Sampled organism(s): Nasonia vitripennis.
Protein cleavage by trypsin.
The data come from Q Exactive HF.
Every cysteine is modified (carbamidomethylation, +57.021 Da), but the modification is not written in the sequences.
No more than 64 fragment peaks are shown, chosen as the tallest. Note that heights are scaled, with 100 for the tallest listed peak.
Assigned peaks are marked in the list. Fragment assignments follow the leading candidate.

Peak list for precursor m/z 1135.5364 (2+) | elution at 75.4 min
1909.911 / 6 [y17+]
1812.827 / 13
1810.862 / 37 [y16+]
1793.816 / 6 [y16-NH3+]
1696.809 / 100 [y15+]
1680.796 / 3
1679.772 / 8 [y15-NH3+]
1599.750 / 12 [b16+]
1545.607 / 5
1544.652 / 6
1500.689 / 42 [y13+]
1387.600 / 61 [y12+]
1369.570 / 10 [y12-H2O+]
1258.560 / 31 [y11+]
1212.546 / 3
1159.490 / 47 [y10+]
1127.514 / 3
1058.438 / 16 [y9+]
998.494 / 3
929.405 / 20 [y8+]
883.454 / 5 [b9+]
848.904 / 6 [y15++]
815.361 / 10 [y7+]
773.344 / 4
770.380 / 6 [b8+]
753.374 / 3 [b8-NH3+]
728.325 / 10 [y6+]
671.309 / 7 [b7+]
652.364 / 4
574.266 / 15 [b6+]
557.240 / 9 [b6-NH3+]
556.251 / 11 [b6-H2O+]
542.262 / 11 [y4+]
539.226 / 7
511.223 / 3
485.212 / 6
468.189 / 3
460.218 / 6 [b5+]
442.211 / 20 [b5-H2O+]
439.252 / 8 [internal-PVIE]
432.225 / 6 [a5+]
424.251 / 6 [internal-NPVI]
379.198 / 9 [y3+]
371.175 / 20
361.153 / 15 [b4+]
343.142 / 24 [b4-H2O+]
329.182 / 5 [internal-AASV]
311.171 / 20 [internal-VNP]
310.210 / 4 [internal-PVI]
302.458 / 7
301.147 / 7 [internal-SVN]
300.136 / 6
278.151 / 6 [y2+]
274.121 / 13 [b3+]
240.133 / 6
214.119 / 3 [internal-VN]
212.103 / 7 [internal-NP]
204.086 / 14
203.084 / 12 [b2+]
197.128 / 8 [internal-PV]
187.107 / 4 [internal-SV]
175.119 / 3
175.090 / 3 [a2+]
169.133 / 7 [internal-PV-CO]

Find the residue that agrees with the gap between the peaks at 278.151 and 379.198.
Spacing 101.047 -> threonine (T), residue mass 101.048.

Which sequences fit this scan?
MAASVNPVIEVTENSGEYTMK
Chance of being right: 99%

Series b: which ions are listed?
b2, b3, b4, b5, b6, b7, b8, b9 and b16.